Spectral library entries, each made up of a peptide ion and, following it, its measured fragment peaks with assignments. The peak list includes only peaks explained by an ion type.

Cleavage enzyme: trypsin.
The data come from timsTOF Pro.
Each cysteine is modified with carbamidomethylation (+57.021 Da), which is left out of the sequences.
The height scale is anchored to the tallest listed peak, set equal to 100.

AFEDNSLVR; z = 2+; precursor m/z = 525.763
245.074/4.4 internal ED
387.274/3.7 y3+
474.301/9.9 y4+
588.343/25.9 y5+
703.368/44.8 y6+
814.397/14.1 y7-H2O+
832.412/100.0 y7+
979.485/13.7 y8+
Probability: 0.99

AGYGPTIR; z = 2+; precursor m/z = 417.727
243.655/4.2 y4++
468.289/8.4 y4-H2O+
469.277/14.9 y4-NH3+
486.303/38.5 y4+
525.319/8.2 y5-H2O+
526.302/25.3 y5-NH3+
543.320/100.0 y5+
689.356/6.3 y6-NH3+
706.384/27.7 y6+
763.407/69.3 y7+
Probability: 0.99